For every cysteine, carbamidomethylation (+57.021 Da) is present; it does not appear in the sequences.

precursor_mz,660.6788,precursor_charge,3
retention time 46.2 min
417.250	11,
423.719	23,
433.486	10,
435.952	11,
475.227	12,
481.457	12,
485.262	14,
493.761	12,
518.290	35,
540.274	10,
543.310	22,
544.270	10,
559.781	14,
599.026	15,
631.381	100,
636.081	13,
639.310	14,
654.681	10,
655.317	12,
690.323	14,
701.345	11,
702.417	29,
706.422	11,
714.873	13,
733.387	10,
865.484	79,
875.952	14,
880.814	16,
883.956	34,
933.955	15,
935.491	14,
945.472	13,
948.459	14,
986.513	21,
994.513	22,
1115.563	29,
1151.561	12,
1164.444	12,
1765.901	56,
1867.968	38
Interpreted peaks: y3 at 417.250 | y4 at 518.290 | y5 at 631.381 | y6 at 702.417 | y7 at 865.484 | y8 at 994.513 | y15 at 1765.901 | b6 at 701.345 | b9 at 986.513 | b9^2 at 493.761 | b10 at 1115.563 | precursor-H2O^3 at 654.681
Peptide matches:
1) LTDDQKTAIEYALTELR (secure)
PTMs: none
Formula: C86H142N22O31
Theoretical neutral mass: 1979.0211 Da
Precursor mass error: -3.3 ppm
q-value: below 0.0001
Taxon: Flavobacterium johnsoniae
Precursor neutral mass: 1979.015 Da

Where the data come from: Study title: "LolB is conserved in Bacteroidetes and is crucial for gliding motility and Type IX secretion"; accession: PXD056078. Sample species: Flavobacterium johnsoniae. The protease here was trypsin. Which instrument? timsTOF Pro.